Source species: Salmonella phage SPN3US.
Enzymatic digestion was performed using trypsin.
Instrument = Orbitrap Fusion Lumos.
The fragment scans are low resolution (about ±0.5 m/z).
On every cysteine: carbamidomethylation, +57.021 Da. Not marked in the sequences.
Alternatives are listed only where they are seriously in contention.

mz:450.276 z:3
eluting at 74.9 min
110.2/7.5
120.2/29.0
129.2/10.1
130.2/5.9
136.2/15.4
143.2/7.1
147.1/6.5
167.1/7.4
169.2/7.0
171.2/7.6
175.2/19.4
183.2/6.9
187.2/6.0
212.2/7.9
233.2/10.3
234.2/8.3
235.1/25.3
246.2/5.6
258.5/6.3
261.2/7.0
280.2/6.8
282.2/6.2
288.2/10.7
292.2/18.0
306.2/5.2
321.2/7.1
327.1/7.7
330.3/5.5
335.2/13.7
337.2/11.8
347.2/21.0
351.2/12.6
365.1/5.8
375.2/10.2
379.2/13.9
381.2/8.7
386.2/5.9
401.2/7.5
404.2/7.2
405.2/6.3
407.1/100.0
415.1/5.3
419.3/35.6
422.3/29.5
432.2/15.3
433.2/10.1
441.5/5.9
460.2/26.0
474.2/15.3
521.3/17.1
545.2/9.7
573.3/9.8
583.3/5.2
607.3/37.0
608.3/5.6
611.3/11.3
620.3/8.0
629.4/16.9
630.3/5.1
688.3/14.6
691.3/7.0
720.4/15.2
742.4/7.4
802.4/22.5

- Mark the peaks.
  120.2: F immonium, 175.2: y1, 235.1: b2, 246.2: y2, 288.2: b3-18, 347.2: y3, 401.2: b4-18, 419.3: b4, 460.2: y4, 607.3: y5, 608.3: y5 M+1, 629.4: b6, 630.3: b6 M+1, 720.4: y6, 742.4: b7

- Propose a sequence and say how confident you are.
  HPALPILFLTAR 99%

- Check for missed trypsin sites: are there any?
  No, none.